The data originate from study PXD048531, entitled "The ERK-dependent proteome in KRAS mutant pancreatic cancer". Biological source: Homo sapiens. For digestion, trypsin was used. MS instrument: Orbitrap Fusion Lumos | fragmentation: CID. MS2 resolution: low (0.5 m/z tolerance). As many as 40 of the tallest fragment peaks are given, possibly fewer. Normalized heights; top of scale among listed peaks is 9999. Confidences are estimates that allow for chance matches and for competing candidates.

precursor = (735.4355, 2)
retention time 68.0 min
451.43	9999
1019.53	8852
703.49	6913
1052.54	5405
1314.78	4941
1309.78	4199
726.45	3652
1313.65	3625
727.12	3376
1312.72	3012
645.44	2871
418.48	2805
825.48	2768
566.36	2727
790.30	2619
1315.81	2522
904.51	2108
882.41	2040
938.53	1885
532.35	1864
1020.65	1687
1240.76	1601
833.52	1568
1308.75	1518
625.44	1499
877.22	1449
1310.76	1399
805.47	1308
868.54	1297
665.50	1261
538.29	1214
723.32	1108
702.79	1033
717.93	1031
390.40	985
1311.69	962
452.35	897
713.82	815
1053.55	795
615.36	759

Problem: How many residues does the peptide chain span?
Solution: A total of 7 residues.

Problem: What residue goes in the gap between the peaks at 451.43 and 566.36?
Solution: Observed difference: 114.93. Matching residue: aspartate (D). Residue mass: 115.03.

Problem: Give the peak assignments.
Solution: {"451.43": "y1 +K[TMTpro]", "566.36": "y2 +D", "665.50": "y3 +V", "825.48": "y4 +C[Carbamidomethyl]", "938.53": "y5 +L", "1052.54": "y6 +N", "418.48": "b1 +[TMTpro]-L", "532.35": "b2 +N", "645.44": "b3 +L", "805.47": "b4 +C[Carbamidomethyl]", "904.51": "b5 +V", "1019.53": "b6 +D", "390.40": "a1", "726.45": "p-H2O^2", "452.35": "y1+i", "1020.65": "b6+i", "1053.55": "y6+i"}

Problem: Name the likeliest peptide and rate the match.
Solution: [TMTpro]-LNLC[Carbamidomethyl]VDK[TMTpro], probability 99%

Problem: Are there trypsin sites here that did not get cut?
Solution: Zero missed sites.